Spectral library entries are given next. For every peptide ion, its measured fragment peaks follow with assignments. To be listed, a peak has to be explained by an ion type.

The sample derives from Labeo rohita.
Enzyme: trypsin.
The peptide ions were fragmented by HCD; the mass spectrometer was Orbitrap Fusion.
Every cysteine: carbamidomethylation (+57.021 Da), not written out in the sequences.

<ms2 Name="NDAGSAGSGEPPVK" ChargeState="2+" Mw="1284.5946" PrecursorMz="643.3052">
<moz>129.065 129.101 147.112 187.070 202.081 213.050 230.075 294.181 301.113 440.285 626.350 713.378 770.400 841.434 928.459 985.486 1056.515</moz>
<RelativeIntensity>38 249 76 57 117 64 689 81 398 1000 137 160 607 422 218 527 247</RelativeIntensity>
<assignment>"internal AG" "y1-H2O" "y1" "internal DA" "a2" "b2-NH3" "b2" "internal PPV" "b3" "y4" "y6" "y7" "y8" "y9" "y10" "y11" "y12"</assignment>
</ms2>
How sure: 99%

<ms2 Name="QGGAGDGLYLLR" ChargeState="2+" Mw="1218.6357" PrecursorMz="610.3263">
<moz>101.070 136.075 169.060 175.118 186.086 288.202 297.118 354.140 401.284 564.347 601.316 734.451 849.479 888.480 906.493 1091.578</moz>
<RelativeIntensity>178 707 134 409 199 185 118 106 193 379 1000 561 190 121 367 188</RelativeIntensity>
<assignment>"a1" "imm(Y)" "b2-NH3" "y1" "b2" "y2" "b4-NH3" "b5-NH3" "y3" "y4" "precursor-H2O++" "y6" "y7" "y8-H2O" "y8" "y11"</assignment>
</ms2>
How sure: 99%

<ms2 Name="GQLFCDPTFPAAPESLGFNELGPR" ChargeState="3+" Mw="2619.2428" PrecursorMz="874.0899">
<moz>120.079 141.101 169.059 169.095 175.117 186.085 199.106 227.100 240.132 272.169 296.121 299.169 314.132 329.190 423.129 427.213 442.274 446.237 466.225 514.261 536.214 571.314 585.299 606.270 649.327 658.331 685.358 693.850 721.295 777.894 832.425 872.419 889.446 901.383 919.392 1002.528 1048.450 1066.458 1089.560 1200.587 1218.597 1234.554 1297.652 1298.638 1305.588 1315.653 1386.687 1457.727 1554.777</moz>
<RelativeIntensity>175 66 58 179 31 228 147 226 202 65 176 154 211 178 67 34 126 50 54 35 38 57 65 34 82 382 189 69 65 115 229 32 1000 51 83 193 70 325 395 30 142 49 38 34 136 715 68 43 109</RelativeIntensity>
<assignment>"imm(F)" "internal PA-CO" "b2-NH3" "internal PA" "y1" "b2" "internal PT" "internal PE" "internal PAA" "y2" "internal DPT-H2O" "b3" "internal DPT" "y3" "internal FCD" "internal PESL" "y4" "b4" "internal PAAPE" "internal PTFPA" "internal LFCD" "y5" "internal PTFPAA" "b5" "y12-H2O++" "y12++" "y6" "y13++" "b6" "y15++" "y7" "y8-NH3" "y8" "b8-H2O" "b8" "y9" "b9-H2O" "b9" "y10" "y11-H2O" "y11" "b11" "y12-H2O" "y12-NH3" "b12" "y12" "y13" "y14" "y15"</assignment>
</ms2>
How sure: 99%

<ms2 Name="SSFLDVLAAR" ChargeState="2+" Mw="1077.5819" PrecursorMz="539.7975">
<moz>120.080 147.075 175.070 175.117 304.127 317.191 376.186 430.274 529.342 644.368 757.451 904.515</moz>
<RelativeIntensity>864 138 97 131 394 157 73 277 313 1000 537 181</RelativeIntensity>
<assignment>"imm(F)" "a2" "b2" "y1" "b3-H2O" "y3" "internal FLD" "y4" "y5" "y6" "y7" "y8"</assignment>
</ms2>
How sure: 99%

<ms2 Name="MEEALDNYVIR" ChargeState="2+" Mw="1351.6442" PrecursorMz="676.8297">
<moz>102.054 104.052 136.074 175.118 233.093 261.088 288.200 390.129 779.396 892.480 963.507 1092.557</moz>
<RelativeIntensity>217 328 766 625 1000 825 290 349 795 802 704 751</RelativeIntensity>
<assignment>"imm(E)" "imm(M)" "imm(Y)" "y1" "a2" "b2" "y2" "b3" "y6" "y7" "y8" "y9"</assignment>
</ms2>
How sure: 99%